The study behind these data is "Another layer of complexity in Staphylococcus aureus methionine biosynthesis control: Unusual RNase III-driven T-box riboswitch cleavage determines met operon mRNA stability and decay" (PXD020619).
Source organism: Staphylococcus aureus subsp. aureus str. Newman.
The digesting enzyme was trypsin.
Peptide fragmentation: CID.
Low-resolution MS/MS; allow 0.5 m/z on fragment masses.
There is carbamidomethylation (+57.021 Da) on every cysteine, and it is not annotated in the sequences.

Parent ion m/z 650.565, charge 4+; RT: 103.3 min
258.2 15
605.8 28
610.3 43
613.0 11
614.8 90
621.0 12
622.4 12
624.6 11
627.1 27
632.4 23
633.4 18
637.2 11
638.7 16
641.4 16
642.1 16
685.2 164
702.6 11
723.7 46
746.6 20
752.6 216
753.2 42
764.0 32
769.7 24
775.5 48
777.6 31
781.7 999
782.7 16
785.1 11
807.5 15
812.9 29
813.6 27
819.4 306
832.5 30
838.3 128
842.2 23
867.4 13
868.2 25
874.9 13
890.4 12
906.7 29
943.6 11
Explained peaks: 781.7 [y19^3+] | 819.4 [y20^3+] | 752.6 [y18^3+] | 685.2 [y16^3+] | 838.3 [y21^3+] | 723.7 [y17^3+] | 777.6 [y12^2+] | 906.7 [y14^2+] | 627.1 [y10^2+] | 842.2 [y13^2+]
ID: SGLSSDLKEEWDQYSKEELVEK
Posterior probability: 99%
Modified residues: none
Calculated mass: 2598.2337 Da
Bonds covered: 10 of 21
Observed mass: 2598.231 Da
Stretches of unproven order: L7-K8, W11-D12, Q13-K22